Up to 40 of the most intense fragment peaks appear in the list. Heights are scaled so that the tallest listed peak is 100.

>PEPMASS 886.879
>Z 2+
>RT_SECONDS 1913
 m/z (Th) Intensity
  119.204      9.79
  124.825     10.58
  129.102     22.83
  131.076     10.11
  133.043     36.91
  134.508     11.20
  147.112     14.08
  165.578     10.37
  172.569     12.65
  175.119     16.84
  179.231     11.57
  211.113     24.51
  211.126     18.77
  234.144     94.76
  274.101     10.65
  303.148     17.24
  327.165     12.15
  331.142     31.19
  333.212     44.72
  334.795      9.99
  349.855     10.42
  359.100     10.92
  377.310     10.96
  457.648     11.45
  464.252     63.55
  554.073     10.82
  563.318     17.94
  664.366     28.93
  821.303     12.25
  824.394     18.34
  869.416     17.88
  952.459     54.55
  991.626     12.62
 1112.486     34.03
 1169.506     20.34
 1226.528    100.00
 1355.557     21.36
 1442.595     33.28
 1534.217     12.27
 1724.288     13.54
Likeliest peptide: LGC(+57.02)SEGGC(+57.02)GAC(+57.02)TVMVSK, secure, 99%
Modifications: carbamidomethylation on C3, carbamidomethylation on C8 and carbamidomethylation on C11
Matched intensity: 70%
Cleavages seen: 13 of 16
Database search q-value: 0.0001
Order not shown by the fragments: L1-C3, G9-A10
Peak labels:
129.10: y1-H2O
133.04: imm(C(cam))
147.11: y1
234.14: y2
274.10: internal SEG
303.15: a3
331.14: b3
333.21: y3
464.25: y4
563.32: y5
664.37: y6
824.39: y7
952.46: y9
1112.49: y10
1169.51: y11
1226.53: y12
1355.56: y13
1442.60: y14

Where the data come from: The sample comes from Actinia fragacea. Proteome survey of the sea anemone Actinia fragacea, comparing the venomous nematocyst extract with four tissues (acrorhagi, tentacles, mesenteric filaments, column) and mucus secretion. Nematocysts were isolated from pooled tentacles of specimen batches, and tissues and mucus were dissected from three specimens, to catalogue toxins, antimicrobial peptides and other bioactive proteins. Conditions of this sample: material: nematocysts; extract: SDT buffer protein extract, trypsin digest. Digestion was done with trypsin. The instrument in this experiment was Q Exactive HF.